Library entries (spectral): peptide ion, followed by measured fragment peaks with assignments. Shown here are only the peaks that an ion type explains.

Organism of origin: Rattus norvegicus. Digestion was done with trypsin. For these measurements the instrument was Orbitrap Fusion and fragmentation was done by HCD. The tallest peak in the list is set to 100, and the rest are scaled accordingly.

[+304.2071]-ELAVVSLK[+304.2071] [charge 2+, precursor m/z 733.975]
305.214 31 whole tag
406.262 14 a1
434.257 87 b1
451.320 76 y1
519.346 10 a2
547.341 48 b2
564.404 27 y2
590.383 7 a3
618.378 100 b3
651.436 67 y3
689.451 7 a4
717.447 94 b4
750.505 42 y4
816.515 57 b5
849.573 18 y5
885.536 14 b6-H2O
903.547 23 b6
920.610 16 y6
998.621 16 b7-H2O
1033.694 14 y7
Probability: 99%

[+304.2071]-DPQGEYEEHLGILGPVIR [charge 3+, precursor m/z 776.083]
136.076 38 imm. Y
175.119 26 y1
223.155 12 internal HL-CO
226.119 9 internal PQ
249.098 6 internal EH-H2O
251.150 9 internal HL
267.109 10 internal EH
271.176 9 y5(2+)
293.113 10 internal EY
305.214 7 whole tag
412.183 8 internal PQGE
420.241 93 b1
467.297 7 y4-NH3
484.324 10 y4
524.319 10 y5-NH3
541.346 33 y5
645.353 21 b3
654.430 31 y6
695.316 20 b9(2+)
702.374 16 b4
767.514 12 y7
780.368 13 b11(2+)
780.870 13 b11(2+) iso1
824.535 100 y8
831.417 46 b5
937.619 50 y9
994.480 8 b6
1074.678 19 y10
1123.522 11 b7
1203.719 8 y11
1204.723 9 y11 iso1
1252.565 27 b8
1332.762 6 y12
Probability: 99%

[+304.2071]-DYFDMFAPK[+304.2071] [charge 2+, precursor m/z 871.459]
120.081 5 imm. F
136.076 5 imm. Y
305.214 27 whole tag
420.241 42 b1
426.167 4 internal YFD
451.320 28 y1
548.372 100 y2
555.310 5 a2
583.305 12 b2
619.409 18 y3
702.379 5 a3
730.373 15 b3
766.478 7 y4
845.399 58 b4
976.440 21 b5
1095.513 8 a6
1123.507 31 b6
1194.545 17 b7
Probability: 99%

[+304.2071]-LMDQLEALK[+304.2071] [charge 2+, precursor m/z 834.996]
305.214 51 whole tag
375.133 6 internal MDQ
390.303 42 a1
418.298 78 b1
451.320 100 y1
549.339 25 b2
564.404 38 y2
635.441 45 y3
664.366 75 b3
764.430 9 a4
764.484 29 y4
792.425 42 b4
825.992 6 prec-H2O(2+)
877.514 9 a5
877.568 18 y5
905.509 31 b5
988.602 8 y6-NH3
1005.627 15 y6
1006.558 5 a6
1034.552 49 b6
1105.589 39 b7
1120.655 12 y7
1218.673 17 b8
1251.693 11 y8
Probability: 99%

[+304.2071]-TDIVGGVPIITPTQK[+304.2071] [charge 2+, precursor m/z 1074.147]
183.149 6 internal PI-CO
211.144 10 internal PI
305.214 16 whole tag
324.228 7 internal PII
406.262 14 b1
425.276 6 internal PIIT
451.320 35 y1
521.289 79 b2
561.367 3 y2-H2O
562.352 6 y2-NH3
579.378 15 y2
606.378 8 a3
634.373 50 b3
680.426 7 y3
705.446 6 a4
733.442 45 b4
759.469 4 y4-H2O
777.479 100 y4
790.463 17 b5
819.490 4 a6
847.484 67 b6
878.526 37 y5
918.558 28 a7
946.552 77 b7
991.610 13 y6
1156.689 10 b9
1183.735 3 y8-H2O
1201.747 31 y8
1269.773 5 b10
1414.859 4 y11
Probability: 99%